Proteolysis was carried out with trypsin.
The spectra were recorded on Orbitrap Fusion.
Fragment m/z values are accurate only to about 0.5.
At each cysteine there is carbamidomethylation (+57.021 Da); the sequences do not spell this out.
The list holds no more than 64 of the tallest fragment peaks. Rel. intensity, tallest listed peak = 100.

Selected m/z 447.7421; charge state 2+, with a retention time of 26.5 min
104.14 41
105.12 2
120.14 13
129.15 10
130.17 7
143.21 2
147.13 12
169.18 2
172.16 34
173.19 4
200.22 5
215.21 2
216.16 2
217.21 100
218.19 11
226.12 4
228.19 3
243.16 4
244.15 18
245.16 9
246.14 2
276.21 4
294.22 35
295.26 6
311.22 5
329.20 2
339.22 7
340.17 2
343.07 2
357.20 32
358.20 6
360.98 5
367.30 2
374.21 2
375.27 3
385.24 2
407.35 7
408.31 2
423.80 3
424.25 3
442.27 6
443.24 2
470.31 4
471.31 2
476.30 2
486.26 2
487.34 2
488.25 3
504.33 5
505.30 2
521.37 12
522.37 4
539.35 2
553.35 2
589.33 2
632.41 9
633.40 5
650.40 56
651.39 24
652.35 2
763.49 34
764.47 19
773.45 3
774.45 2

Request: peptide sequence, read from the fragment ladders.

The precursor, m/z 447.7421 with charge state 2+, has neutral mass 893.470 Da.

y series, read from the C-terminus, beginning at water plus a proton (19.018):
y1 147.13: +128.11 = K/Q
y2 294.22: +147.09 = F
y3 407.35: +113.13 = L/I
y4 521.37: +114.02 = N
y5 650.40: +129.03 = E
y6 763.49: +113.09 = L/I
Difference between MH+ and the last y ion: 130.99 = M

b series read N-terminus first; origin at a proton (1.007):
b2 245.16: +244.15 = possibly D + E, or F + P, or L/I + M, or M(+15.99) + P
b4 488.25: +243.09 = possibly D + K/Q, or E + N, or G + W, or R + S
Mass difference, last b ion to MH+ minus H2O: 388.22 = an unassigned stretch

Sequence matched: MIENIFK (theoretical mass 893.468 Da). Telling L from I or K from Q takes more than these masses.

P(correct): 99%
Fragment ions: 120.14 -> immonium F | 129.15 -> y_1-H2O+ | 147.13 -> y_1+ | 217.21 -> a_2+ | 245.16 -> b_2+ | 276.21 -> y_2-H2O+ | 294.22 -> y_2+ | 407.35 -> y_3+ | 408.31 -> y_3+ isotope | 470.31 -> b_4-H2O+ | 488.25 -> b_4+ | 504.33 -> y_4-NH3+ | 505.30 -> y_4-NH3+ isotope | 521.37 -> y_4+ | 522.37 -> y_4+ isotope | 632.41 -> y_5-H2O+ | 650.40 -> y_5+ | 651.39 -> y_5+ isotope | 763.49 -> y_6+ | 764.47 -> y_6+ isotope